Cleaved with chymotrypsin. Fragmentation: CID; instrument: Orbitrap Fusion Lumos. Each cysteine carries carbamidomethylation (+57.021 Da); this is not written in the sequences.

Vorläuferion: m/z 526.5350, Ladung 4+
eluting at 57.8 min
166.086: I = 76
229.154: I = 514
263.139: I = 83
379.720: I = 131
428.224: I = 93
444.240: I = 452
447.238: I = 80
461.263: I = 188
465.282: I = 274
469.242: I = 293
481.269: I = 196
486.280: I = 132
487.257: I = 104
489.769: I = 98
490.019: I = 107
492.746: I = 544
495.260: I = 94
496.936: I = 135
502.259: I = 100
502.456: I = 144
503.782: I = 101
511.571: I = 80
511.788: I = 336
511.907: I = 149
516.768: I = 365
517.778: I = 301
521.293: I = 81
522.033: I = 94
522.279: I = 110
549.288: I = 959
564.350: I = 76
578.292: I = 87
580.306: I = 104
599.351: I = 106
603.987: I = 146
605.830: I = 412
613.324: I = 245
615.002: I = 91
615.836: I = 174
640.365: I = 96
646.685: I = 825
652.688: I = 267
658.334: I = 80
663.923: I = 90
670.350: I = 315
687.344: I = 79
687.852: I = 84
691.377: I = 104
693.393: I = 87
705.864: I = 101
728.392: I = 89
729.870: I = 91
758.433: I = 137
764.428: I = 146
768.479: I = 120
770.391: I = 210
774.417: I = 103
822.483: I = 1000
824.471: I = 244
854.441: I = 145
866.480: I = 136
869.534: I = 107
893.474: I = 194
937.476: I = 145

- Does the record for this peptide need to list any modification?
  No modification to report.

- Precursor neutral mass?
  From (m/z − 1.00728) × 4 we get 2102.111 Da.

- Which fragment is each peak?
  166.086	y1 +F
564.350	y5
693.393	y6 +E
764.428	y7 +A
893.474	y8 +E
447.238	y8^2
503.782	y9^2 +I
428.224	b8^2
492.746	b9^2 +E
549.288	b10^2 +L
605.830	b11^2 +I
670.350	b12^2 +E
705.864	b13^2 +A
770.391	b14^2 +E
580.306	b16^3 +KA
603.987	b17^3 +A
646.685	b18^3 +K
615.836	y11-18^2
522.033	precursor-18^4
522.279	precursor-17^4

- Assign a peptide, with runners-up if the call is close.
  {"RREAAAAEELIEAEKAAKF": "confident, 99%"}

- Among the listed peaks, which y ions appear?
  y1, y5, y6, y7, y8 and y9.

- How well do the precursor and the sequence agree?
  Error -0.5 ppm vs. calculated m/z 526.5353.